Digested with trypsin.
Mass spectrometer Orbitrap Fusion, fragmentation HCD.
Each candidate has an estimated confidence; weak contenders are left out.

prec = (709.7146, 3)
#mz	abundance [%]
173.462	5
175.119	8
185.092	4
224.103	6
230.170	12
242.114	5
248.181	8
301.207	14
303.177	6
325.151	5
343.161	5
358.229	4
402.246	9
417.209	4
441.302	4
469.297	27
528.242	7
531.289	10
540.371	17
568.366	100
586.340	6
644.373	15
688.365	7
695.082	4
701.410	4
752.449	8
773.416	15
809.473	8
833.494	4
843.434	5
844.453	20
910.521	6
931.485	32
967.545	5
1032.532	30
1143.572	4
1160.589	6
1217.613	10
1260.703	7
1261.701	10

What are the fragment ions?
y1 175.12; int PS 185.09; int PSG-H2O 224.10; cleaved tag 230.17; int PSG 242.11; b1 301.21; y2 303.18; int PSGT 343.16; y3 402.25; a3 441.30; b3 469.30; int PSGTGQ 528.24; y4 531.29; a4 540.37; b4 568.37; y5 644.37; b6 752.45; y6 773.42; b7 809.47; y7 844.45; b8 910.52; y8 931.49; b9 967.55; y9 1032.53; y10-NH3 1143.57; y10 1160.59; y11 1217.61

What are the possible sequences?
[TMT6plex]-APAVPSGTGQTSAELEVQR 99%

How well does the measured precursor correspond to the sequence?
Calculated m/z 709.7130 implies an error of +2.3 ppm.